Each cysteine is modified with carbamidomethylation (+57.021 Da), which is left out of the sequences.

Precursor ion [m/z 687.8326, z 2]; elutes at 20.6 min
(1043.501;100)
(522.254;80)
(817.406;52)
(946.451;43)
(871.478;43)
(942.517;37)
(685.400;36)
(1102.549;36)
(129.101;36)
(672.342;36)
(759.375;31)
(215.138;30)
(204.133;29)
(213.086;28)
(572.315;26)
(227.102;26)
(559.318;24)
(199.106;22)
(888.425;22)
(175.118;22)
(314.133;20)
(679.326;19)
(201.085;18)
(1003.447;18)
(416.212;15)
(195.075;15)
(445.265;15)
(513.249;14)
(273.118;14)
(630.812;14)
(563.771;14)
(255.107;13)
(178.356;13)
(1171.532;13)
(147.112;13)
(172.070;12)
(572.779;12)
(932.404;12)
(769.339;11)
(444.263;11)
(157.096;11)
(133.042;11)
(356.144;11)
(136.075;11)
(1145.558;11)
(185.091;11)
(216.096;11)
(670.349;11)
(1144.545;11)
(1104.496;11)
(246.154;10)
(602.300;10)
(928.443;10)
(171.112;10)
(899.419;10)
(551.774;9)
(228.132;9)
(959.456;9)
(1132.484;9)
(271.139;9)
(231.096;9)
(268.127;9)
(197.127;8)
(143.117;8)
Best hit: NGTCAWLRPDGK
Reliability: confident, 99%
Mods: only the fixed ones; Chemical formula: C58H91N19O18S; Precursor mass error: -0.3 ppm; Matched intensity: 31%; Cleavages seen: 10 of 11; Precursor neutral mass: 1373.651 Da
Fragment matches:
  129.101 y(1)-H2O
  133.042 imm. C(cam)
  147.112 y(1)
  172.070 b(2)
  204.133 y(2)
  255.107 b(3)-H2O
  273.118 b(3)
  416.212 y(4)
  551.774 y(9)^2
  572.315 y(5)
  602.300 y(10)^2
  630.812 y(11)^2
  679.326 p-NH3^2
  685.400 y(6)
  871.478 y(7)
  942.517 y(8)
  959.456 b(8)
  1102.549 y(9)
  1171.532 b(10)

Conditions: The sample was sourced from Arabidopsis thaliana. The peptides come from proteins digested with trypsin. These are HCD spectra acquired on Orbitrap Fusion Lumos.